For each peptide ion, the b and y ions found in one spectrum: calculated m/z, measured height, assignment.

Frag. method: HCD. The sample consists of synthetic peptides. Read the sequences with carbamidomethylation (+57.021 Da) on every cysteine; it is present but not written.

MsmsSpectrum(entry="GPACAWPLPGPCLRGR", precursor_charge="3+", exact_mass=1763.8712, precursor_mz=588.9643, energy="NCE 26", moz=[155.081, 226.119, 386.149, 456.745, 457.186, 513.287, 561.814, 643.266, 654.853, 661.356, 690.372, 770.387, 805.906, 912.483], RelativeIntensity=[100, 90, 60, 150, 80, 30, 999, 120, 599, 70, 460, 420, 320, 20], ann=["b2", "b3", "b4", "y8²⁺", "b5", "y9²⁺", "y10²⁺", "b6", "y11²⁺", "y5", "y12²⁺", "y13²⁺", "y14²⁺", "y8"])

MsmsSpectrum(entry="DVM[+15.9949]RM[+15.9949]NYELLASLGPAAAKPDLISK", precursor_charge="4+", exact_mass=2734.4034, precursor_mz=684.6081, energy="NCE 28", moz=[147.113, 215.103, 234.145, 347.229, 390.162, 460.313, 471.694, 471.785, 518.239, 536.215, 555.830, 575.340, 584.340, 592.757, 640.882, 649.299, 665.275, 672.393, 684.398, 719.917, 776.459, 779.317, 800.488, 833.001, 841.110, 871.525, 897.522, 942.381, 942.562, 1013.599, 1071.423, 1110.652, 1184.507], RelativeIntensity=[40, 20, 110, 20, 20, 40, 110, 20, 10, 160, 190, 30, 380, 180, 130, 80, 10, 90, 999, 529, 190, 60, 30, 100, 20, 70, 40, 40, 30, 10, 150, 60, 140], ann=["y1", "b2", "y2", "y3", "b6²⁺", "y4", "b7²⁺", "y9²⁺", "b4", "b8²⁺", "y11²⁺", "y5", "y12²⁺", "b9²⁺", "y13²⁺", "b10²⁺", "b5", "y6", "y14²⁺", "y15²⁺", "y16²⁺", "b6", "y7", "y17²⁺", "y23³⁺", "y8", "y18²⁺", "b7", "y9", "y10", "b8", "y11", "b9"])

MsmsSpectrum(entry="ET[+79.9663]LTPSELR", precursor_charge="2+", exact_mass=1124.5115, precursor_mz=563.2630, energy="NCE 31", moz=[175.119, 288.203, 301.169, 311.064, 351.693, 417.246, 504.278, 601.330, 702.378, 815.462], RelativeIntensity=[40, 90, 180, 20, 50, 20, 80, 999, 250, 80], ann=["y1", "y2", "y5²⁺", "b2", "y6²⁺", "y3", "y4", "y5", "y6", "y7"])

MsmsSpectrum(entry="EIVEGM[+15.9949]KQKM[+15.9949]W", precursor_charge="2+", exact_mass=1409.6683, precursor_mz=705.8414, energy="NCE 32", moz=[243.134, 342.202, 352.133, 470.723, 471.245, 480.228, 535.244, 584.778, 603.797, 736.381, 940.438, 1059.550, 1069.480, 1168.549], RelativeIntensity=[999, 160, 509, 120, 170, 250, 150, 350, 120, 200, 430, 190, 300, 210], ann=["b2", "b3", "y2", "y7²⁺", "b4", "y3", "y8²⁺", "y9²⁺", "b10²⁺", "y5", "y7", "b9", "y8", "y9"])

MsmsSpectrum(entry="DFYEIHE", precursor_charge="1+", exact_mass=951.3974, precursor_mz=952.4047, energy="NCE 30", moz=[263.103, 285.119, 398.203, 426.166, 555.209, 668.293, 690.309, 805.352, 837.378], RelativeIntensity=[220, 999, 220, 310, 440, 100, 50, 140, 40], ann=["b2", "y2", "y3", "b3", "b4", "b5", "y5", "b6", "y6"])

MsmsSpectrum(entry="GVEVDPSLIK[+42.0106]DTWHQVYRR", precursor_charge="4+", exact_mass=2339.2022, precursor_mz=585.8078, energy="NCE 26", moz=[157.097, 175.119, 286.140, 385.208, 429.738, 477.581, 500.235, 515.276, 522.778, 552.970, 573.302, 581.981, 614.332, 630.815, 652.674, 685.697, 715.868, 722.704, 772.410, 828.952, 872.468, 920.995, 978.508], RelativeIntensity=[290, 10, 120, 20, 10, 20, 10, 50, 20, 30, 90, 50, 999, 140, 280, 20, 350, 140, 400, 200, 220, 480, 240], ann=["b2", "y1", "b3", "b4", "y6²⁺", "y10³⁺", "b5", "y11³⁺", "y7²⁺", "y12³⁺", "y8²⁺", "y13³⁺", "y14³⁺", "y9²⁺", "y15³⁺", "y16³⁺", "y10²⁺", "b18³⁺", "y11²⁺", "y12²⁺", "y13²⁺", "y14²⁺", "y15²⁺"])

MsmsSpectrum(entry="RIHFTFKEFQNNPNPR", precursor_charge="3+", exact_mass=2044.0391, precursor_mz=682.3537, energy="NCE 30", moz=[175.119, 270.192, 272.172, 328.187, 386.215, 407.251, 465.769, 483.267, 530.290, 554.320, 597.310, 603.825, 622.313, 655.367, 667.854, 695.847, 711.353, 724.875, 781.897, 802.436, 839.412, 887.445, 930.531, 986.480, 1059.573, 1115.523], RelativeIntensity=[143, 48, 285, 143, 48, 238, 238, 999, 666, 190, 380, 285, 143, 238, 190, 48, 714, 143, 190, 428, 428, 95, 143, 476, 95, 380], ann=["y1", "b2", "y2", "b5²⁺", "y3", "b3", "b7²⁺", "y4", "b8²⁺", "b4", "y5", "b9²⁺", "y10²⁺", "b5", "b10²⁺", "y11²⁺", "y6", "b11²⁺", "b12²⁺", "b6", "y7", "b14²⁺", "b7", "y8", "b8", "y9"])

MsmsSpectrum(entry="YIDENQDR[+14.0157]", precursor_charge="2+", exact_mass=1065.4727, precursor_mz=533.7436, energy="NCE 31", moz=[189.135, 277.155, 304.162, 392.182, 432.220, 546.263, 675.306, 790.333, 903.417], RelativeIntensity=[80, 80, 20, 30, 30, 110, 150, 999, 110], ann=["y1", "b2", "y2", "b3", "y3", "y4", "y5", "y6", "y7"])

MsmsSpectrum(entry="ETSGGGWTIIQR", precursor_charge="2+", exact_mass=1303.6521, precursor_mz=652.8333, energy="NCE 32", moz=[175.119, 231.098, 303.178, 416.262, 529.346, 630.393, 675.273, 816.473, 873.494, 930.516, 987.537, 1074.569, 1175.617], RelativeIntensity=[240, 110, 340, 579, 390, 999, 10, 340, 390, 370, 470, 669, 20], ann=["y1", "b2", "y2", "y3", "y4", "y5", "b7", "y6", "y7", "y8", "y9", "y10", "y11"])

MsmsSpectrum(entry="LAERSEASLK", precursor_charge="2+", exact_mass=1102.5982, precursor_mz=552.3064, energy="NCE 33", moz=[147.113, 185.128, 260.197, 347.229, 395.725, 418.266, 422.712, 470.272, 495.764, 634.341, 686.347, 757.384, 844.416, 919.484, 957.500, 990.521], RelativeIntensity=[939, 70, 210, 140, 40, 140, 90, 50, 120, 70, 300, 340, 999, 60, 669, 100], ann=["y1", "b2", "y2", "y3", "y7²⁺", "y4", "b8²⁺", "b4", "y9²⁺", "y6", "b6", "b7", "b8", "y8", "b9", "y9"])